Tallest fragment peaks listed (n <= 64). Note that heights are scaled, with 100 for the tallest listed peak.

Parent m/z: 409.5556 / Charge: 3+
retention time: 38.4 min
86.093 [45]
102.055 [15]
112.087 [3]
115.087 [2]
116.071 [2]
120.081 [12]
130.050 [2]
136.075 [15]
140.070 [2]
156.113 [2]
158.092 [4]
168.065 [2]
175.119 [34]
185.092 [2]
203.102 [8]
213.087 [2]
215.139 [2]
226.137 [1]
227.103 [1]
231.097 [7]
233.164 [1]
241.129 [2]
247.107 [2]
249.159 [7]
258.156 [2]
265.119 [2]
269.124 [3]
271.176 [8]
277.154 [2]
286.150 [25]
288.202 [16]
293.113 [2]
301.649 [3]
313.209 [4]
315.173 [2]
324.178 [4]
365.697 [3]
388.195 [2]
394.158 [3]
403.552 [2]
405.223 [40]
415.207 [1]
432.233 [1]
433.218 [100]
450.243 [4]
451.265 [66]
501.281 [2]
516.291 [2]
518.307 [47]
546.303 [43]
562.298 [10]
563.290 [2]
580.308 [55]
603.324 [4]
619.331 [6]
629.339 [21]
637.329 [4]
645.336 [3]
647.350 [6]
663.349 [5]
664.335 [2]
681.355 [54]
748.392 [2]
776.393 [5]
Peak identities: b3 = 433.218, y3 = 451.265, y4 = 580.308, y5 = 681.355, a4 = 518.307, b4 = 546.303, a3 = 405.223, y1 = 175.119, b2 = 286.150, b5-18 = 629.339, y2 = 288.202, immonium Y = 136.075, immonium E = 102.055, immonium F = 120.081, y4-18 = 562.298, y2-17 = 271.176, int. TE-28 = 203.102, int. TE = 231.097, int. YI-28 = 249.159, b5 = 647.350, y5-18 = 663.349, b6 = 776.393, b5(2+) = 324.178, y1-17 = 158.092, b2-17 = 269.124, immonium R-17 = 112.087, int. TEY = 394.158, int. YI = 277.154, a2 = 258.156, int. EY-28 = 265.119, int. EY = 293.113, int. TE-18 = 213.087, a6 = 748.392, b5-18(2+) = 315.173, int. IT = 215.139, precursor-18(3+) = 403.552, b3-18 = 415.207, y3(2+) = 226.137
Proposed peptides:
- REFITEYIR [99%]
Modified residues: none; Calculated mass: 1225.6455 Da; Error: -0.4 ppm; Bond coverage: 7 of 8; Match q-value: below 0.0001; Protein match: ethanolamine kinase (SMACR_04292, A0A8S9A210); Taxon: Sordaria macrospora; Observed mass: 1225.645 Da; Order not fixed by the main ion series: R1-E2

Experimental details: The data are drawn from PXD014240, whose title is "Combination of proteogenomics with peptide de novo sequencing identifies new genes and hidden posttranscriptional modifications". Species of origin: Sordaria macrospora. Experimental condition: strain: R19027 (wild type); genotype: wild type; genome: PRJNA391581; material: mycelium; time: 7 days; medium: BMM liquid medium; method: trypsin digestion, pH 8. Digestion was done with trypsin.